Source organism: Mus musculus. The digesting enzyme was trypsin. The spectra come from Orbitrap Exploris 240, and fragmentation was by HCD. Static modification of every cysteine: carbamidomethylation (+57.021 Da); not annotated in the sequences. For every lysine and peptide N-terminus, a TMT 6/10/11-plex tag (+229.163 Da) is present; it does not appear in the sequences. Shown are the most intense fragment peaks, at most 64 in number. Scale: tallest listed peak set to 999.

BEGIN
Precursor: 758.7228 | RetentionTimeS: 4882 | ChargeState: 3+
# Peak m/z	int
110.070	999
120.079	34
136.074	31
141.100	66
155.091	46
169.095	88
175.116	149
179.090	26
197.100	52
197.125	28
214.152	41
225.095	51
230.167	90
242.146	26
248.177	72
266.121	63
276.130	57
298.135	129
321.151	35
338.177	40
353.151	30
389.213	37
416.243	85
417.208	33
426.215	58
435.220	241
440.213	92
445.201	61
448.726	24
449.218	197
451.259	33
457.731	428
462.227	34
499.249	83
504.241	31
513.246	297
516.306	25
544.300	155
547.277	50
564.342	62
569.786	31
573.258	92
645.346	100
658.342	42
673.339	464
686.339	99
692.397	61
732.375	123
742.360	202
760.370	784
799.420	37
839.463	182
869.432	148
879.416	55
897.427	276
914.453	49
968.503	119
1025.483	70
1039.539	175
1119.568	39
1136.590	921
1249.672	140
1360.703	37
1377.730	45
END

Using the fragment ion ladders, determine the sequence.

The 3+ precursor at m/z 758.7228 corresponds to a neutral mass of 2273.147 Da.

y series from the C-terminal end, starting value H2O + H+ (19.018):
y1 175.116: +156.098 = R
y2 338.177: +163.061 = Y
y3 451.259: +113.082 = L/I
y4 564.342: +113.083 = L/I
y5 692.397: +128.055 = Q
y6 839.463: +147.066 = F
y7 968.503: +129.040 = E
y8 1039.539: +71.036 = A
y9 1136.590: +97.051 = P
y10 1249.672: +113.082 = L/I
y11 1377.730: +128.058 = Q
From the final y ion to the whole peptide (MH+): 896.42 = an unassigned stretch

The b ions, taken from the N-terminus, build up from a proton (1.007):
b1 416.243: +415.236 = W with the terminal +229.16
b2 544.300: +128.057 = Q
b3 673.339: +129.039 = E
b4 760.370: +87.031 = S
b5 897.427: +137.057 = H
b6 1025.483: +128.056 = Q

The matched peptide is WQESHQLPAEFQLLYR, calculated mass 2273.180 Da. Note that the steps do not separate L from I.

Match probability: 0.99
Identified fragments: immonium H = 110.070, immonium F = 120.079, immonium Y = 136.074, int(PA-CO) = 141.100, int(PA) = 169.095, y1 = 175.116, int(SH-CO) = 197.100, int(QL-CO) = 214.152, int(SH) = 225.095, whole tag = 230.167, int(QL) = 242.146, int(HQ) = 266.121, int(FQ) = 276.130, int(PAE) = 298.135, y2-NH3 = 321.151, y2 = 338.177, int(SHQ) = 353.151, int(FQL) = 389.213, b1 = 416.243, b5-H2O++ = 440.213, int(PAEF) = 445.201, b5++ = 449.218, y3 = 451.259, b6-H2O++ = 504.241, b6++ = 513.246, a2 = 516.306, b2 = 544.300, y4 = 564.342, b7++ = 569.786, int(PAEFQ) = 573.258, a3 = 645.346, b3 = 673.339, int(PAEFQL) = 686.339, y5 = 692.397, a4 = 732.375, b4-H2O = 742.360, b4 = 760.370, y6 = 839.463, a5 = 869.432, b5-H2O = 879.416, b5 = 897.427, y7 = 968.503, b6 = 1025.483, y8 = 1039.539, y9-NH3 = 1119.568, y9 = 1136.590, y10 = 1249.672, y11-NH3 = 1360.703, y11 = 1377.730